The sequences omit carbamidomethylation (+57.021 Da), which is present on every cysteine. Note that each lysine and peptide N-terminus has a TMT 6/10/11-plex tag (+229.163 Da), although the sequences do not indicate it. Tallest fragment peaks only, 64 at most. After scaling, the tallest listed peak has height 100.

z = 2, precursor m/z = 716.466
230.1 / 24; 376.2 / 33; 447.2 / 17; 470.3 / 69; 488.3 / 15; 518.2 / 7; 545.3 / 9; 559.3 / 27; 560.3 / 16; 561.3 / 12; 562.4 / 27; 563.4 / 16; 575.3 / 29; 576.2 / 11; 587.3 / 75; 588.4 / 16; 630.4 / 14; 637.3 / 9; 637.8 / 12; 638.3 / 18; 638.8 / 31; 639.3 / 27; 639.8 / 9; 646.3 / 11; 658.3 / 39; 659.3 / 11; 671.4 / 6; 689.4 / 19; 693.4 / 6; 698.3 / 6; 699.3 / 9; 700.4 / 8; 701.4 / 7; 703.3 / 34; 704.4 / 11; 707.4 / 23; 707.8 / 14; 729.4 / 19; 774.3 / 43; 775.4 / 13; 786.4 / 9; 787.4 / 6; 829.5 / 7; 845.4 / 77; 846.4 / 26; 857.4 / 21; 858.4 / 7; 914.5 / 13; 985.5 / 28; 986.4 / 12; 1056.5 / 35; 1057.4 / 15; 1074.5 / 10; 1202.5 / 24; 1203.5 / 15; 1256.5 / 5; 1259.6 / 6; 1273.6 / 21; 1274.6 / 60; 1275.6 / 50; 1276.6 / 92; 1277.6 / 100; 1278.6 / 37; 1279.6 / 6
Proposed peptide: KAAGAGAAK
Est. probability: 99%
Could also be: none found
Modifications: only the fixed ones
Theoretical neutral mass: 1430.9178 Da
Matched intensity: 47%
Cleavages seen: 8 of 8
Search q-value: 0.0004
Source protein: Histone H1.5 (H1-5, P16401)
Location: 27-35
Marked peaks: y1 376.2, y2 447.2, y3 518.2, y4 575.3, y5 646.3, y6 703.3, y7 774.3, y8 845.4, b1 587.3, b2 658.3, b3 729.4, b4 786.4, b5 857.4, b6 914.5, b7 985.5, b8 1056.5, a1 559.3, a2 630.4, a5 829.5, precursor-H2O++ 707.4, y4 M+1 576.2, b1 M+1 588.4, b2 M+1 659.3, y6 M+1 704.4, y7 M+1 775.4, b4 M+1 787.4, y8 M+1 846.4, b5 M+1 858.4, b7 M+1 986.4, b8 M+1 1057.4

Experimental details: Organisms in this study: Homo sapiens and Bos taurus. Sample conditions: strain: MM.1S; material: cells. The digesting enzyme was trypsin. The measurements used Orbitrap Fusion Lumos as the mass spectrometer and CID for fragmentation. Fragment tolerance: 0.5 m/z.